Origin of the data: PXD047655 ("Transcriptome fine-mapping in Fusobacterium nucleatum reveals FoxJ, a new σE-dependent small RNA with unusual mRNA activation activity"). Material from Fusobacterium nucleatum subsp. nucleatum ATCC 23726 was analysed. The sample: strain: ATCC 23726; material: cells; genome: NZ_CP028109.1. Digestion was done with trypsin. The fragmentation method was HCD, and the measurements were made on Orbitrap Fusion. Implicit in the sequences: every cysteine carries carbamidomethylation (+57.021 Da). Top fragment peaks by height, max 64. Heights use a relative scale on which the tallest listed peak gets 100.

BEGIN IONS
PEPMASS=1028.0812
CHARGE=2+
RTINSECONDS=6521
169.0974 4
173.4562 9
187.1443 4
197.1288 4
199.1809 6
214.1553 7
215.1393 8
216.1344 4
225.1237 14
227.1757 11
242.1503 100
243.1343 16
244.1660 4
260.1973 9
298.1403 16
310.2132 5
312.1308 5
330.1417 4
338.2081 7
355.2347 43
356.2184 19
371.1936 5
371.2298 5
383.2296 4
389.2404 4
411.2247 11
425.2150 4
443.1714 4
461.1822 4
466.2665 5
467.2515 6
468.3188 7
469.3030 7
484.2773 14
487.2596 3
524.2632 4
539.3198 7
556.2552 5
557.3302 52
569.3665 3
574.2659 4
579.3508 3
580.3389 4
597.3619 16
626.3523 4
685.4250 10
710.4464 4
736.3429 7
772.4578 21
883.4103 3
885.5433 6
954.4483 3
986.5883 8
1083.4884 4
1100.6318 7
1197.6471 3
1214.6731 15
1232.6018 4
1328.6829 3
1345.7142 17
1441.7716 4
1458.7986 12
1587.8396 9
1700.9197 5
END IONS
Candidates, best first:
  IQILELMNNTISKPAELK: firm
Calculated mass: 2054.1446 Da | Intensity explained: 86% | Backbone bonds with an ion: 14 of 17 | Precursor neutral mass: 2054.148 Da | Residues whose order the peaks leave open: I1-Q2, P14-A15, L17-K18
Interpreted peaks: 169.0974 -> int. PA | 187.1443 -> int. TI-28 | 197.1288 -> int. TI-18 | 199.1809 -> int. IL-28 | 214.1553 -> a2 | 215.1393 -> int. TI | 216.1344 -> int. SK | 225.1237 -> b2-17 | 227.1757 -> int. IL | 242.1503 -> b2 | 243.1343 -> int. LE | 260.1973 -> y2 | 298.1403 -> int. PAE | 312.1308 -> int. NNT-18 | 330.1417 -> int. NNT | 338.2081 -> b3-17 | 355.2347 -> b3 | 356.2184 -> int. ILE | 371.2298 -> y3-18 | 389.2404 -> y3 | 411.2247 -> int. PAEL | 461.1822 -> int. MNNT | 468.3188 -> b4 | 469.3030 -> int. ILEL | 484.2773 -> int. QILE | 487.2596 -> int. LELM | 539.3198 -> y5-18 | 557.3302 -> y5 | 569.3665 -> a5 | 579.3508 -> b5-18 | 580.3389 -> b5-17 | 597.3619 -> b5 | 685.4250 -> y6 | 710.4464 -> b6 | 772.4578 -> y7 | 885.5433 -> y8 | 986.5883 -> y9 | 1100.6318 -> y10 | 1197.6471 -> y11-17 | 1214.6731 -> y11 | 1328.6829 -> y12-17 | 1345.7142 -> y12 | 1441.7716 -> y13-17 | 1458.7986 -> y13 | 1587.8396 -> y14 | 1700.9197 -> y15